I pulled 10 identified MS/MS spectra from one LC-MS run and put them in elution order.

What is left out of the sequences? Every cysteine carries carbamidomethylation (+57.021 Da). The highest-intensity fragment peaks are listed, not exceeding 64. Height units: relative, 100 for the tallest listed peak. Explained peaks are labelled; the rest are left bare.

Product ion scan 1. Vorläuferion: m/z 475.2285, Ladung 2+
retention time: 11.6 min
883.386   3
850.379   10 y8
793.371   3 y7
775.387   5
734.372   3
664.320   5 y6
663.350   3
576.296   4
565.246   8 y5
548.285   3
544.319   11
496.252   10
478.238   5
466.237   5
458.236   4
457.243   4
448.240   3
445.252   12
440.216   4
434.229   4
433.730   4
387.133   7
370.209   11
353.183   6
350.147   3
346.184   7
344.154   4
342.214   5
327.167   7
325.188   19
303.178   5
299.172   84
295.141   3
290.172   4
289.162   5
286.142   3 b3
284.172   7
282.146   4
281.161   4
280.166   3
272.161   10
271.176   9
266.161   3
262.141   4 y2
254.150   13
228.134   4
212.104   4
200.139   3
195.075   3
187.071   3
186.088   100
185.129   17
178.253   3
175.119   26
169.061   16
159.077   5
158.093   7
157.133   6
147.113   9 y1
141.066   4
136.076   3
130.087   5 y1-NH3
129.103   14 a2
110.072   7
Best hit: VGEVSTDDK [probable]
Share of listed intensity explained: 11%
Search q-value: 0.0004
Source protein: Flp pilus assembly CpaB (Moth_0334, Q2RLM1)
Location: 110-118

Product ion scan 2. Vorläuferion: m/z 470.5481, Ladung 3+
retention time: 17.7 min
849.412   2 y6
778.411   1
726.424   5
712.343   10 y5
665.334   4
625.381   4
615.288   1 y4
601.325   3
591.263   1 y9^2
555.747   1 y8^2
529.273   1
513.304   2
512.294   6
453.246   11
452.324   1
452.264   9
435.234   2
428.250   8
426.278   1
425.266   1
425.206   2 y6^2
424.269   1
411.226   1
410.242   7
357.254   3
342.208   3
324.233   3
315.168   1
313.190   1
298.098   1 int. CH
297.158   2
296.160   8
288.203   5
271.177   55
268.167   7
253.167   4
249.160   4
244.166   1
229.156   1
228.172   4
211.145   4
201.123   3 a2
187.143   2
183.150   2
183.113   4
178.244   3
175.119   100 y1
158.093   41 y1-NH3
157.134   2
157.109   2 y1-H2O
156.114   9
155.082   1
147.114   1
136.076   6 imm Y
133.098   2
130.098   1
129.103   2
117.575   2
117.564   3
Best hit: EVATCHPNYYR [confident]
Share of listed intensity explained: 45%
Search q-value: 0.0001

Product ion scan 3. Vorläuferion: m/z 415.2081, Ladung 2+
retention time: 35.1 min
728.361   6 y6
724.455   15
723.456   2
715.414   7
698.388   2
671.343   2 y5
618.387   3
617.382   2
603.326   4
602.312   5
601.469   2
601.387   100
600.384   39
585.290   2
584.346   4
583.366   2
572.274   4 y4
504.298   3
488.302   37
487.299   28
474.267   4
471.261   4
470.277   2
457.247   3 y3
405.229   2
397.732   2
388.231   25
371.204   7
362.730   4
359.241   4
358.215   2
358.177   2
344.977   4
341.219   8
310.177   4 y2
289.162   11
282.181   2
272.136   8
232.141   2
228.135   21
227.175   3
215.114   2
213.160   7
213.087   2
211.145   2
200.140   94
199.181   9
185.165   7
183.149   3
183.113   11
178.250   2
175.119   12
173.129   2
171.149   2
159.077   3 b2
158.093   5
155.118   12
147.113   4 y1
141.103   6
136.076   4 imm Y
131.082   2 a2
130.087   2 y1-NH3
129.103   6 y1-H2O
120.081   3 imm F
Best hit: TGVDFYK [probable]
Share of listed intensity explained: 7%
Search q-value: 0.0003
Probable second peptide in the scan: NILVVGGR (2+), giving 175.12 (y1), 228.14 (b2), 232.14 (y2), 289.16 (y3), 341.22 (b3), 388.23 (y4), 487.30 (y5), 600.38 (y6)

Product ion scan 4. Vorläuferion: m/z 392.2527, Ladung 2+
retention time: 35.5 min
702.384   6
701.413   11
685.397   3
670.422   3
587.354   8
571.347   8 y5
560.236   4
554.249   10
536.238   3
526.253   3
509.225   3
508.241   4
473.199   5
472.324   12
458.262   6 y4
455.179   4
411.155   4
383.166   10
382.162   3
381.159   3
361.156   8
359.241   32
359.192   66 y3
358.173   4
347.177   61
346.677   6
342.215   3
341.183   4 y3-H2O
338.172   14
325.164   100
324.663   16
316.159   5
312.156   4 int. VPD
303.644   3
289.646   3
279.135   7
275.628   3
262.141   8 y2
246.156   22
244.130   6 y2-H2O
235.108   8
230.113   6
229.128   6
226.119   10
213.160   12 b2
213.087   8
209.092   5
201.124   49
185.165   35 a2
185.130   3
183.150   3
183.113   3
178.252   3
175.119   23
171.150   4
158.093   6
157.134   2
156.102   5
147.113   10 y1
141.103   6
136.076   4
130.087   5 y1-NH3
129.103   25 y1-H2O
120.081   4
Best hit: LVLVPDK [confident]
Share of listed intensity explained: 26%
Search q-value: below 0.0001

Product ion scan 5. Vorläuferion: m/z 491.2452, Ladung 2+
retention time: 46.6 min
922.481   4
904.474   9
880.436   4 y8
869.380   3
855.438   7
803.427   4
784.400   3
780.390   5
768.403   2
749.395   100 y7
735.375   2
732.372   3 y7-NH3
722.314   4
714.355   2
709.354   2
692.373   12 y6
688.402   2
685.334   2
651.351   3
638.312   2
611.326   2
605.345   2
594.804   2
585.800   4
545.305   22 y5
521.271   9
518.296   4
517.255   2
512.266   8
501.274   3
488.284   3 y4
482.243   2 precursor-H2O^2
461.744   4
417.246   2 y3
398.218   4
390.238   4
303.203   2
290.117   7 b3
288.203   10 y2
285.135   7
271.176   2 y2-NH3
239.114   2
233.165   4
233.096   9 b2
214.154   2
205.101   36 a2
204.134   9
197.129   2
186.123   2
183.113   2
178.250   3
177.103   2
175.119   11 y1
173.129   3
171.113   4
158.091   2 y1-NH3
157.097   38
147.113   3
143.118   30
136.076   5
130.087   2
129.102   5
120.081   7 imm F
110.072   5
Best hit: TMGFGAEIR [confident]
Share of listed intensity explained: 50%
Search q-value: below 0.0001
Probable second peptide in the scan: GIIFHTDAVQSVGK (3+), giving 147.11 (y1), 171.11 (b2), 204.13 (y2), 303.20 (y3), 390.24 (y4), 518.30 (y5), 688.40 (y7), 784.40 (b7), 803.43 (y8), 855.44 (b8), 904.47 (y9)

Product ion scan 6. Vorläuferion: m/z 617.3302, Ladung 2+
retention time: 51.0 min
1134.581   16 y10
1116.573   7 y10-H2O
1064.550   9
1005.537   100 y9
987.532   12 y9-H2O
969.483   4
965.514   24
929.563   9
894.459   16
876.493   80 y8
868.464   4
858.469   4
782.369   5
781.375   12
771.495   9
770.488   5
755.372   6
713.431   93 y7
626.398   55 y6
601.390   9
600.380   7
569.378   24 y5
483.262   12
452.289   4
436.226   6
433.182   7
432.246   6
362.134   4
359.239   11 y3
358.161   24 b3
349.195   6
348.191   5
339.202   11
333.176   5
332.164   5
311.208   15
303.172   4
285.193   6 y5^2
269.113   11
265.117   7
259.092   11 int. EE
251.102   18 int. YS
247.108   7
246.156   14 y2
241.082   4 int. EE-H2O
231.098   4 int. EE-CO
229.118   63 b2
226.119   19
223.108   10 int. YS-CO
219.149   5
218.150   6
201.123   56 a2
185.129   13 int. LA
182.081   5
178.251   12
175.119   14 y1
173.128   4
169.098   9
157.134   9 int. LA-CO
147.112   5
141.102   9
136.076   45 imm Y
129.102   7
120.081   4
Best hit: VEEYSGPLLAR [confident]
Share of listed intensity explained: 68%
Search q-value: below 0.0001

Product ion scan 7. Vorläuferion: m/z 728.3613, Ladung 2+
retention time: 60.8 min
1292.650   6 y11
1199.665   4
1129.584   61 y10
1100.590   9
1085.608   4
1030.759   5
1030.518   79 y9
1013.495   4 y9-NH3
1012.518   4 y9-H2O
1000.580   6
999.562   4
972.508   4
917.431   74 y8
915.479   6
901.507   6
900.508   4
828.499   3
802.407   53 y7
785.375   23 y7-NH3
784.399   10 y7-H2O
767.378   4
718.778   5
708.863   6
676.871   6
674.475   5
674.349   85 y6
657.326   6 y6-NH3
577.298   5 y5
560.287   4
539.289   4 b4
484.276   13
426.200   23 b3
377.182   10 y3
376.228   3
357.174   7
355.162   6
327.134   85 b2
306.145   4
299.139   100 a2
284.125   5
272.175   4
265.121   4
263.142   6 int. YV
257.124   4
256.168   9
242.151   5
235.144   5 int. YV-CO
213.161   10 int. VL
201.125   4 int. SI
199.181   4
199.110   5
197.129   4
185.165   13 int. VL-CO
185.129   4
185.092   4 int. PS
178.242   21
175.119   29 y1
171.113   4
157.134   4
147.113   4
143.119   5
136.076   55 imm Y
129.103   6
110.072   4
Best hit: YYVLDQPSISDR [confident]
Share of listed intensity explained: 78%
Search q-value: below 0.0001

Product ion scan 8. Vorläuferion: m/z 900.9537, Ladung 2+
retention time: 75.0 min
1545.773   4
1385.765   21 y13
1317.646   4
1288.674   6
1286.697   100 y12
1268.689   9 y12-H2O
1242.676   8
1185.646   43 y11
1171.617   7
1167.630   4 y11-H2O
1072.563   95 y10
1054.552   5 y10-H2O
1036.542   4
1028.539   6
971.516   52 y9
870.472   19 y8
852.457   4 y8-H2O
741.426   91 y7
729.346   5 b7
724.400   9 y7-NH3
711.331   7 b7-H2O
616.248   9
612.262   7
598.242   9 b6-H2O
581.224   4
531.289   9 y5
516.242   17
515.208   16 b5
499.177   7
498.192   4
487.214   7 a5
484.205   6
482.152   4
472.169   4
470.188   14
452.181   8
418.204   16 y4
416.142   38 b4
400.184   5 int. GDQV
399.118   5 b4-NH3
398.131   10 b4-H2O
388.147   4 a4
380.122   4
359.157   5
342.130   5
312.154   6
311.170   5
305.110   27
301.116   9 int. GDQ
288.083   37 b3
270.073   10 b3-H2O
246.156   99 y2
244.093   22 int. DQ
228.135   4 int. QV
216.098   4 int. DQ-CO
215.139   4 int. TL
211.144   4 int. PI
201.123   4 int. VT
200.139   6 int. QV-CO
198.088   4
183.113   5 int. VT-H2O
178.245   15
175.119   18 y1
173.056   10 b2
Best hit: DGDQVTLTTEPIIGDAR [confident]
Share of listed intensity explained: 81%
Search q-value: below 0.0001

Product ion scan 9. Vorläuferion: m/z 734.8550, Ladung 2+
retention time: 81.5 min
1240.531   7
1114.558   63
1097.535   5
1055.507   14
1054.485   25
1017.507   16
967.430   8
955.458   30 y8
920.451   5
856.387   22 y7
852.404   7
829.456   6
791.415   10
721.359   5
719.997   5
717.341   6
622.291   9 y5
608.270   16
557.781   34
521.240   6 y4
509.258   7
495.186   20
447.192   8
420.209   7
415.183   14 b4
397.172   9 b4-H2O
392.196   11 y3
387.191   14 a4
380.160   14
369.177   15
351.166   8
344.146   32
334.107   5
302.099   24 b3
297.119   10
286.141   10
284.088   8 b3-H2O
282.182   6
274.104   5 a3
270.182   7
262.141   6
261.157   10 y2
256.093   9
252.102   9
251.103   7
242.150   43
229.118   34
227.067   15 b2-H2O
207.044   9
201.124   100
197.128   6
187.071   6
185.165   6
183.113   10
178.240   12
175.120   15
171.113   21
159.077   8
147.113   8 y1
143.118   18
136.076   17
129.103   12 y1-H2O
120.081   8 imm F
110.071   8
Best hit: EDGLVVSFTEMNK [confident]
Share of listed intensity explained: 22%
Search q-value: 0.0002

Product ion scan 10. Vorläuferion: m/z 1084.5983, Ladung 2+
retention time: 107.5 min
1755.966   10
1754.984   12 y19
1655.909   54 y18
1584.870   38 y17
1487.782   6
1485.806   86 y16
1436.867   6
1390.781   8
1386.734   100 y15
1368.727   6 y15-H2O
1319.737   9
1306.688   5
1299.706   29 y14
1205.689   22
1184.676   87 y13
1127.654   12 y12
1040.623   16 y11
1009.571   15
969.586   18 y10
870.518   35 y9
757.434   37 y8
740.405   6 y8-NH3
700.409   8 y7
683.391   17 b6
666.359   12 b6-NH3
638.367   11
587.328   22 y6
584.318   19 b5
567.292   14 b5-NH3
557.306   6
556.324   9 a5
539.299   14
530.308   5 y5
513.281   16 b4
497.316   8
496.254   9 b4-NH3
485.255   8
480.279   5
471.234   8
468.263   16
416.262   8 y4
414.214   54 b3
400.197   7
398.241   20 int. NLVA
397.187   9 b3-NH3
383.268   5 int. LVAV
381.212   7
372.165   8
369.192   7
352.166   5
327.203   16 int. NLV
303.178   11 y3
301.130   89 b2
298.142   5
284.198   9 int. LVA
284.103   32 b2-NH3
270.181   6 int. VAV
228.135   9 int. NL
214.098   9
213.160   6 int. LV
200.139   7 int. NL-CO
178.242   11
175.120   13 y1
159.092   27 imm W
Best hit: WNLVAVVSDGSAVLGLGNIGAR [confident]
Share of listed intensity explained: 82%
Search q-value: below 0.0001

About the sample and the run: Sample from Moorella thermoacetica ATCC 39073. Recorded for this sample: strain: ATCC 39073. For digestion, trypsin was used. Spectra were acquired by HCD fragmentation; the instrument was Orbitrap Fusion Lumos.